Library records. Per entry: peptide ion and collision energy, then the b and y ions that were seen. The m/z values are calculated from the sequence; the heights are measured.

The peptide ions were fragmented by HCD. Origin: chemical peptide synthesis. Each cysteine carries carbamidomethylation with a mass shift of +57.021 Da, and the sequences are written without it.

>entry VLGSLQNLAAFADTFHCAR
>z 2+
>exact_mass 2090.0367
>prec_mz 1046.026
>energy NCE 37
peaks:
175.1190 (21.0) [y1] 213.1598 (35.0) [b2] 246.1561 (13.0) [y2] 270.1812 (14.0) [b3] 357.2133 (16.0) [b4] 406.1867 (19.0) [y3]
470.2973 (5.0) [b5] 543.2456 (23.0) [y4] 598.3559 (4.0) [b6] 690.3140 (16.0) [y5] 712.3988 (3.0) [b7] 747.3513 (7.0) [y13²⁺]
791.3617 (100.0) [y6] 825.4828 (3.0) [b8] 906.3887 (21.0) [y7] 977.4258 (35.0) [y8] 1124.4941 (44.0) [y9] 1195.5312 (60.0) [y10]
1266.5684 (88.0) [y11] 1379.6525 (31.0) [y12] 1493.6954 (30.0) [y13] 1621.7540 (8.0) [y14] 1734.8380 (5.0) [y15]

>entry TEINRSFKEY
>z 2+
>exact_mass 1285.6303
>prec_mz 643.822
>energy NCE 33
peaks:
182.0812 (24.0) [y1] 231.0975 (69.0) [b2] 311.1237 (6.0) [y2] 344.1816 (5.0) [b3] 439.2187 (13.0) [y3] 472.2352 (2.0) [y7²⁺]
488.7642 (7.0) [b8²⁺] 528.7773 (13.0) [y8²⁺] 553.2855 (100.0) [b9²⁺] 586.2871 (2.0) [y4] 593.2986 (7.0) [y9²⁺] 614.3256 (12.0) [b5]
701.3577 (17.0) [b6] 829.4203 (6.0) [y6] 848.4261 (58.0) [b7] 943.4632 (30.0) [y7] 976.5211 (74.0) [b8] 1056.5472 (45.0) [y8]
1105.5636 (8.0) [b9] 1185.5898 (5.0) [y9]

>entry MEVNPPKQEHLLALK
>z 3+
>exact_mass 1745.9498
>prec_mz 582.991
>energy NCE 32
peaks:
147.1128 (12.0) [y1] 260.1969 (9.0) [y2] 261.0904 (57.0) [b2] 331.2340 (7.0) [y3] 360.1588 (9.0) [b3] 444.3181 (4.0) [y4]
474.2017 (3.0) [b4] 540.3322 (3.0) [y9²⁺] 557.4021 (4.0) [y5] 588.8586 (16.0) [y10²⁺] 595.7848 (2.0) [b10²⁺] 637.3850 (100.0) [y11²⁺]
652.3268 (2.0) [b11²⁺] 694.4064 (17.0) [y12²⁺] 743.9407 (13.0) [y13²⁺] 808.4620 (13.0) [y14²⁺] 823.5036 (3.0) [y7] 951.5622 (4.0) [y8]
1079.6571 (2.0) [y9] 1176.7100 (7.0) [y10] 1273.7627 (3.0) [y11]

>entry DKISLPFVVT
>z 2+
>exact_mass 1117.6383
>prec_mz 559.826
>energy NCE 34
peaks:
120.0655 (79.0) [y1] 219.1339 (100.0) [y2] 244.1292 (16.0) [b2] 318.2024 (3.0) [y3] 327.6947 (42.0) [b6²⁺] 357.2133 (20.0) [b3]
401.2289 (8.0) [b7²⁺] 444.2453 (15.0) [b4] 450.7631 (9.0) [b8²⁺] 500.2973 (3.0) [b9²⁺] 557.3293 (58.0) [b5] 562.3235 (16.0) [y5]
654.3821 (14.0) [b6] 675.4076 (2.0) [y6] 801.4505 (94.0) [b7] 900.5189 (78.0) [b8] 999.5873 (6.0) [b9]

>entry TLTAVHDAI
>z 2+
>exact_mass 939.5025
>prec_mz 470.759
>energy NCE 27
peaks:
132.1019 (25.0) [y1] 203.1390 (3.0) [y2] 215.1390 (49.0) [b2] 316.1867 (5.0) [b3] 363.6927 (3.0) [y7²⁺] 405.2112 (9.0) [b8²⁺]
420.2347 (1.0) [y8²⁺] 455.2249 (29.0) [y4] 554.2933 (13.0) [y5] 625.3304 (16.0) [y6] 726.3781 (100.0) [y7] 738.3781 (3.0) [b7]
809.4152 (19.0) [b8] 839.4622 (4.0) [y8]

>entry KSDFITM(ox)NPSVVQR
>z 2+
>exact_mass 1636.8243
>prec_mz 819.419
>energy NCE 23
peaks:
175.1190 (27.0) [y1] 216.1343 (13.0) [b2] 303.1775 (21.0) [y2] 331.1612 (46.0) [b3] 402.2459 (34.0) [y3] 478.2296 (21.0) [b4]
501.3144 (6.0) [y4] 524.2662 (9.0) [y9²⁺] 580.8082 (4.0) [y10²⁺] 588.3464 (5.0) [y5] 591.3137 (67.0) [b5] 654.3425 (7.0) [y11²⁺]
685.3992 (79.0) [y6] 692.3614 (16.0) [b6] 711.8559 (5.0) [y12²⁺] 755.3719 (20.0) [y13²⁺] 799.4421 (56.0) [y7] 839.3968 (18.0) [b7]
946.4775 (30.0) [y8] 953.4397 (24.0) [b8] 1047.5251 (100.0) [y9] 1160.6093 (26.0) [y10] 1236.5929 (14.0) [b11] 1307.6776 (28.0) [y11]
1335.6613 (9.0) [b12] 1422.7046 (13.0) [y12] 1463.7198 (7.0) [b13] 1509.7366 (18.0) [y13]

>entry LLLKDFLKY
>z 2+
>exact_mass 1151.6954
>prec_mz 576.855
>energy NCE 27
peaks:
182.0812 (18.0) [y1] 227.1754 (70.0) [b2] 310.1761 (41.0) [y2] 340.2595 (10.0) [b3] 407.2289 (3.0) [y6²⁺] 423.2602 (5.0) [y3]
463.7709 (41.0) [y7²⁺] 468.3544 (2.0) [b4] 486.3181 (17.0) [b8²⁺] 520.3130 (34.0) [y8²⁺] 570.3286 (13.0) [y4] 583.3813 (16.0) [b5]
685.3555 (20.0) [y5] 730.4498 (30.0) [b6] 813.4505 (39.0) [y6] 843.5339 (100.0) [b7] 926.5346 (88.0) [y7] 971.6288 (9.0) [b8]
1039.6187 (11.0) [y8]

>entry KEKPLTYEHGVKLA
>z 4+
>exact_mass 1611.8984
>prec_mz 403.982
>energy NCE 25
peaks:
376.2012 (33.3) [b9³⁺] 409.8959 (33.3) [y11³⁺] 458.7480 (33.3) [y8²⁺] 487.3239 (33.3) [y5] 495.6084 (33.3) [y13³⁺] 509.2718 (100.0) [y9²⁺]
614.3402 (33.3) [y11²⁺]

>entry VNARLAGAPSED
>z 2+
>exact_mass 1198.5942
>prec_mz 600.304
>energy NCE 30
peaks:
134.0448 (17.0) [y1] 214.1186 (5.0) [b2] 263.0874 (9.0) [y2] 350.1194 (6.0) [y3] 377.2219 (3.0) [b8²⁺] 425.7483 (5.0) [b9²⁺]
441.2568 (4.0) [b4] 447.1722 (64.0) [y4] 469.2643 (2.0) [b10²⁺] 518.2093 (3.0) [y5] 554.3409 (3.0) [b5] 625.3780 (13.0) [b6]
682.3995 (10.0) [b7] 753.4366 (100.0) [b8] 915.4531 (1.0) [y9] 937.5214 (13.0) [b10] 986.4902 (3.0) [y10] 1066.5640 (2.0) [b11]
1100.5331 (2.0) [y11]

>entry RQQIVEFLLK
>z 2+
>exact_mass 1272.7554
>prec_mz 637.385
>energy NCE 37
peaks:
147.1128 (51.0) [y1] 260.1969 (37.0) [y2] 285.1670 (2.0) [b2] 313.1927 (11.0) [b5²⁺] 373.2809 (6.0) [y3] 377.7140 (9.0) [b6²⁺]
413.2256 (6.0) [b3] 451.2481 (3.0) [b7²⁺] 520.3494 (6.0) [y4] 526.3096 (18.0) [b4] 625.3780 (19.0) [b5] 649.3920 (1.0) [y5]
754.4206 (100.0) [b6] 901.4890 (75.0) [b7] 1014.5731 (47.0) [b8] 1127.6571 (10.0) [b9]

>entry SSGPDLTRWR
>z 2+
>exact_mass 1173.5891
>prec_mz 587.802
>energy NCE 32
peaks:
175.0713 (7.0) [b2] 175.1190 (26.0) [y1] 361.1983 (11.0) [y2] 366.2192 (100.0) [y5²⁺] 444.1725 (4.0) [b5] 472.2591 (16.0) [y7²⁺]
500.7698 (29.0) [y8²⁺] 517.2994 (2.0) [y3] 544.2858 (13.0) [y9²⁺] 618.3470 (4.0) [y4] 731.4311 (6.0) [y5] 814.4053 (12.0) [b8]
846.4581 (1.0) [y6] 943.5108 (1.0) [y7] 1000.4847 (10.0) [b9]

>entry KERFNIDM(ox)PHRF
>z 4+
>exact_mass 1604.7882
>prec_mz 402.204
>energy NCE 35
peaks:
166.0863 (9.0) [y1] 230.1268 (12.0) [y3²⁺] 235.1163 (8.0) [y5³⁺] 278.6532 (64.0) [y4²⁺] 322.1874 (39.0) [y2] 338.1823 (5.0) [b5²⁺]
352.1709 (6.0) [y5²⁺] 394.7243 (6.0) [b6²⁺] 398.1905 (13.0) [y9³⁺] 409.6843 (5.0) [y6²⁺] 452.2378 (13.0) [b7²⁺] 459.2463 (66.0) [y3]
466.2263 (21.0) [y7²⁺] 493.2383 (8.0) [y11³⁺] 556.2991 (100.0) [y4] 675.3573 (2.0) [b5] 703.3344 (3.0) [y5] 818.3614 (3.0) [y6]

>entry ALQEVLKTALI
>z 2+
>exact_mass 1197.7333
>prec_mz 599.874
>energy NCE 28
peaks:
132.1019 (81.3) [y1] 185.1284 (61.3) [b2] 245.1860 (66.7) [y2] 313.1870 (54.7) [b3] 316.2231 (4.0) [y3] 379.2627 (4.0) [y7²⁺]
391.7422 (4.0) [b7²⁺] 417.2708 (8.0) [y4] 442.2296 (40.0) [b4] 477.7846 (13.3) [b9²⁺] 507.8133 (33.3) [y9²⁺] 541.2980 (62.6) [b5]
545.3657 (68.0) [y5] 564.3553 (6.7) [y10²⁺] 654.3821 (32.0) [b6] 658.4498 (96.0) [y6] 757.5182 (62.6) [y7] 782.4771 (5.3) [b7]
883.5247 (46.7) [b8] 886.5608 (100.0) [y8] 954.5618 (96.0) [b9] 1014.6194 (38.7) [y9] 1067.6459 (54.7) [b10]

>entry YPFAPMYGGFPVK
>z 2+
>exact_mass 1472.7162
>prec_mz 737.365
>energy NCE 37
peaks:
147.1128 (26.0) [y1] 246.1812 (10.0) [y2] 261.1234 (57.0) [b2] 343.2340 (90.0) [y3] 408.1918 (30.0) [b3] 479.2289 (31.0) [b4]
490.3024 (17.0) [y4] 498.2546 (13.0) [y9²⁺] 547.3239 (14.0) [y5] 604.3453 (30.0) [y6] 707.3221 (6.0) [b6] 767.4086 (34.0) [y7]
898.4492 (17.0) [y8] 984.4284 (5.0) [b9] 995.5019 (100.0) [y9] 1066.5391 (31.0) [y10] 1131.4968 (1.0) [b10] 1213.6074 (17.0) [y11]
1310.6602 (3.0) [y12]